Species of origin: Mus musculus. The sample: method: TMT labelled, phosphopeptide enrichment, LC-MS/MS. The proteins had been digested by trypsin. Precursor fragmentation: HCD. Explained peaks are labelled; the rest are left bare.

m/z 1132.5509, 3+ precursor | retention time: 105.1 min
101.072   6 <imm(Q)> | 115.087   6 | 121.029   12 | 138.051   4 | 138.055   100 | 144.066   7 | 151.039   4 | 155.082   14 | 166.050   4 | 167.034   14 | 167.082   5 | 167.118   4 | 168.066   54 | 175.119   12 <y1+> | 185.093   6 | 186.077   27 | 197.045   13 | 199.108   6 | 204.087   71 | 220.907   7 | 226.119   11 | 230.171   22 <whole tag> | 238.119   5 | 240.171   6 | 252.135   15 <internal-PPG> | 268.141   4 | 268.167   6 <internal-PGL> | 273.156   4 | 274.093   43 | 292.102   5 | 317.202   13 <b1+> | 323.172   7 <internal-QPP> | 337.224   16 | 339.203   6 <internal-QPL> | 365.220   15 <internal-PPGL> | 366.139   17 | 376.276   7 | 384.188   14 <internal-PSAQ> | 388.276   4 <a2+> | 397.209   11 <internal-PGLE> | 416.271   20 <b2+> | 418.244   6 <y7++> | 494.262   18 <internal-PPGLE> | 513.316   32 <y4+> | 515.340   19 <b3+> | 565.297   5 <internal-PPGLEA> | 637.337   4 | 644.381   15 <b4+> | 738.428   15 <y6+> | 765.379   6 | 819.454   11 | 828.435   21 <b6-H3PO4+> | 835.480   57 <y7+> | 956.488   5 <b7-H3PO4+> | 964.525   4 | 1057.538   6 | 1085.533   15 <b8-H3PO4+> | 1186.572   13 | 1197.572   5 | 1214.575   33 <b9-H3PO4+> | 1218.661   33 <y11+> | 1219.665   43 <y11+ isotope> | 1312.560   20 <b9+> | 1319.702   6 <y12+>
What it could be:
- (+229.16)-SVVES(+79.97)DQEEPPGLEAAETPSAQPPQPLQR, firm, 99%
Chemical formula: C139[13C]4H229N37[15N]O55P | Precursor error: +5.2 ppm | Intensity explained: 48% | Backbone bonds with an ion: 11 of 28 | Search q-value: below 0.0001 | Residues whose order the peaks leave open: S5-E9, P10-E17, P19-Q22, P24-Q25, P26-Q28